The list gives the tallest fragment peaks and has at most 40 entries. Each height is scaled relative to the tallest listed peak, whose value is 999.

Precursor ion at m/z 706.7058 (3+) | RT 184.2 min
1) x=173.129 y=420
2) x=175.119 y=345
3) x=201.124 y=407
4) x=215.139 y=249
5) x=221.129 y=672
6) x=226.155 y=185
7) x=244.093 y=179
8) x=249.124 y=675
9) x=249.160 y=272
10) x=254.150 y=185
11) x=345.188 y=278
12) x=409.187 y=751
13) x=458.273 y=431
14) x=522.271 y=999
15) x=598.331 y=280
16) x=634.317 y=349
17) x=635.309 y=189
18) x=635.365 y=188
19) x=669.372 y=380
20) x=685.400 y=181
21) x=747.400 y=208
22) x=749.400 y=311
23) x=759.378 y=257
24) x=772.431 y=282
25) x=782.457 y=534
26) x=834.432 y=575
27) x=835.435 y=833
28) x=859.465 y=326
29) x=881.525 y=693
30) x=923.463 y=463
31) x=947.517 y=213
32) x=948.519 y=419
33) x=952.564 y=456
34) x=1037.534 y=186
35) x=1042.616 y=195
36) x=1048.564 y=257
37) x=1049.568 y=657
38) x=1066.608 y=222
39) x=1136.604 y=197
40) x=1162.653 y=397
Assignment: SLLFHALVANESSNLLSM(ox)R, 99%
Molecular formula: C92H152N26O29S
Cleavages seen: 12 of 18
Neutral mass: 2117.096 Da
Ions assigned: [(173.13, "a2"), (175.12, "y1"), (201.12, "b2"), (244.09, "NE internal"), (345.19, "y3-CH4SO"), (409.19, "y3"), (458.27, "y4-CH4SO"), (522.27, "y4"), (598.33, "b5"), (669.37, "b6"), (685.40, "y6-CH4SO"), (749.40, "y6"), (772.43, "y7-CH4SO"), (782.46, "b7"), (859.47, "y8-CH4SO"), (881.53, "b8"), (923.46, "y8"), (952.56, "b9"), (1066.61, "b10")]

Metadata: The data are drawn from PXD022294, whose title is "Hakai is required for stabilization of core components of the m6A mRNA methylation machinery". The sample was prepared from Drosophila melanogaster. Protein cleavage by trypsin. Instrument: Q Exactive Plus (fragmentation by HCD).